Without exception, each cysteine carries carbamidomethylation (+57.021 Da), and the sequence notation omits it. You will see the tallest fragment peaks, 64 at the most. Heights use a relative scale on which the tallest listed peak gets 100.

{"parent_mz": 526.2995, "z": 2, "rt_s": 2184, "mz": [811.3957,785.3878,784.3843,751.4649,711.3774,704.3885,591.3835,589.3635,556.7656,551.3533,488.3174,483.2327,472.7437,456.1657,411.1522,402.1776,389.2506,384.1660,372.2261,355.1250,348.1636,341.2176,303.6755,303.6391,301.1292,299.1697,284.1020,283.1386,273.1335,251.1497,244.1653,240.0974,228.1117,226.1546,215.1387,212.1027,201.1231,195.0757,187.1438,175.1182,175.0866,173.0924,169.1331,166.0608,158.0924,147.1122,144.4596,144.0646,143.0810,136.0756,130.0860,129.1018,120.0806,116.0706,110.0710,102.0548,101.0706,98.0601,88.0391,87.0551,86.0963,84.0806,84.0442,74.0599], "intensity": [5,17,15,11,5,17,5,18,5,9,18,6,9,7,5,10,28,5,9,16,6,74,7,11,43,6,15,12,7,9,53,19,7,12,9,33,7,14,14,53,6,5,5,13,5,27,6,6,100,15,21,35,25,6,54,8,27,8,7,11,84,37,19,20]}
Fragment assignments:
immonium T	74.06
immonium K-NH3	84.08
immonium L/I	86.10
immonium H	110.07
y1-H2O	129.10
y1-NH3	130.09
immonium Y	136.08
y1	147.11
y2-H2O	226.15
y2	244.17
a2	273.13
b2	301.13
y3	341.22
b3-H2O	384.17
b3	402.18
b4-H2O	483.23
y5	551.35
b6	711.38
y7	751.46
Putative peptide: YHTVPLPPK
Confidence in the match: 99%
Error: -1.7 ppm; Matched intensity: 45%; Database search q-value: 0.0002; Protein: Complex I assembly factor TMEM126B, mitochondrial (TMEM126B, Q8IUX1); Protein positions: 171-179

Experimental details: Species listed for the study: Caenorhabditis elegans and Homo sapiens. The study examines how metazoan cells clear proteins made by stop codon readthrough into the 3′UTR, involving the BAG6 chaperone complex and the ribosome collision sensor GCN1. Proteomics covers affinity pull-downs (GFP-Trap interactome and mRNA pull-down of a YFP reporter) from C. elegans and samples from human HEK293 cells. Proteins were subjected to digestion with trypsin. How were the spectra acquired? On Q Exactive HF, using HCD.